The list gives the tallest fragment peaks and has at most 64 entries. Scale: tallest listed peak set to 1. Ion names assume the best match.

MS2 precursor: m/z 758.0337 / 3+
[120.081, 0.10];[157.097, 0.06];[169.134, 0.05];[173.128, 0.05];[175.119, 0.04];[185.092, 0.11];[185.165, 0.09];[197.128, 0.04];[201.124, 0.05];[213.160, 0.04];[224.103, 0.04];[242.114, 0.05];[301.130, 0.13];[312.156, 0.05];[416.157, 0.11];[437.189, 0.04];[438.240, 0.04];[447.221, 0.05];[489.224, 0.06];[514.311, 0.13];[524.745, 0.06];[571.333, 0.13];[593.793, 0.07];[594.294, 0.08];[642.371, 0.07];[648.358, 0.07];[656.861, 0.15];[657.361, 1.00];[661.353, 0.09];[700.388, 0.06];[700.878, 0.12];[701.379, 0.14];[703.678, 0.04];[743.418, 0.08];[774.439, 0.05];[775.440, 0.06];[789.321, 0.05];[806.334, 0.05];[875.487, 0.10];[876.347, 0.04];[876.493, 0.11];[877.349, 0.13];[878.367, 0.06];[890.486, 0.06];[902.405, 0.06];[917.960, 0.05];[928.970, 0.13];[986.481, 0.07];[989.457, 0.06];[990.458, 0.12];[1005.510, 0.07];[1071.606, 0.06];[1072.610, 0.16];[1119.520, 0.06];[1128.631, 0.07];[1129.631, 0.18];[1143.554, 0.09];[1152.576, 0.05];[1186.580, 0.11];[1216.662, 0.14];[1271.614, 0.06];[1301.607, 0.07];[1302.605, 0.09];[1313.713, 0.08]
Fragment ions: {"175.119": "y1 +R", "514.311": "y4 +PKN", "700.388": "y5 +W", "1143.554": "y9", "1271.614": "y10 +Q", "928.970": "y15²⁺", "986.481": "y16²⁺ +D", "703.678": "y17³⁺ +H", "301.130": "b2 +YH", "416.157": "b3 +D", "789.321": "b6 +PEF", "902.405": "b7 +I", "120.081": "Imm-F"}
Shortlist:
1. YHDPEFIVQGEQEWPKNR - 0.99
Elemental formula: C103H146N28O31
Theoretical neutral mass: 2271.0709 Da
Precursor error: +3.7 ppm
Cleavages seen: 10 of 17
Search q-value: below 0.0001
Measured neutral mass: 2271.079 Da
Further peaks fit a co-eluting peptide: LSPSGPVTITINGEK [z=2] - b2 201.124, y4 447.221, y6 661.353, y7 774.439, y8 875.487, y10 1071.606, y11 1128.631

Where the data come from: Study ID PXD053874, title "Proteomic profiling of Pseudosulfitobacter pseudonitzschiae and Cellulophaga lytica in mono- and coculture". The study's record names Cellulophaga lytica and Pseudosulfitobacter pseudonitzschiae. The sample: material: cells from agar colonies; medium: RMAR agar (1.2% agar). enzyme=trypsin. Fragmentation was carried out by HCD, with Orbitrap Exploris 480 as the instrument.